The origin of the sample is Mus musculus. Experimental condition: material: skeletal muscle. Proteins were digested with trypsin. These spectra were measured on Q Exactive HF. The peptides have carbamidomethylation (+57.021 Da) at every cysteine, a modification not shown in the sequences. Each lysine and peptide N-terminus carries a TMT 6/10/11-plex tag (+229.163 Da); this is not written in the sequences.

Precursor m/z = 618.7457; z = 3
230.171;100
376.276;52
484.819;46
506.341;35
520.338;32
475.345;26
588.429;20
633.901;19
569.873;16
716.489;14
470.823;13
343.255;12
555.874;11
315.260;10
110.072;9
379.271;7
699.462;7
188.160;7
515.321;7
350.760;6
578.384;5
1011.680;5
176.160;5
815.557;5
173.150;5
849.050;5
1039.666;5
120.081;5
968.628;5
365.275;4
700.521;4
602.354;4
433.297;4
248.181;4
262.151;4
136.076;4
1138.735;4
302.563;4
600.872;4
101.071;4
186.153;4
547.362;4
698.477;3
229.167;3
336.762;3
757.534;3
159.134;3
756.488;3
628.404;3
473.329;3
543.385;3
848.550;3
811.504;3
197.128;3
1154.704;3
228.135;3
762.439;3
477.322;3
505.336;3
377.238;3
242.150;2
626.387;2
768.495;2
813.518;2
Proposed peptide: IKGPNAVQLVK [0.99]
Modifications: only the fixed ones; Chemical formula: C77[13C]12H155N18[15N]3O20; Error: +4.4 ppm; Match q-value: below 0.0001; Protein: E3 ubiquitin-protein ligase HUWE1 (Huwe1, Q7TMY8); Taxon: Mus musculus; Stretches of unproven order: P4-N5
Fragment assignments:
101.071 Imm-Q
228.135 internal VQ
230.171 whole tag
242.150 internal QL
315.260 a1
343.255 b1
350.760 b2 2+
376.276 y1
379.271 b3 2+
475.345 y2
484.819 b5 2+
520.338 b6 2+
569.873 b7 2+
588.429 y3
626.387 internal KGPN
633.901 b8 2+
698.477 y4-H2O
699.462 y4-NH3
716.489 y4
756.488 y10 2+
757.534 b3
815.557 y5
968.628 b5
1011.680 a6
1039.666 b6
1138.735 b7
1154.704 y9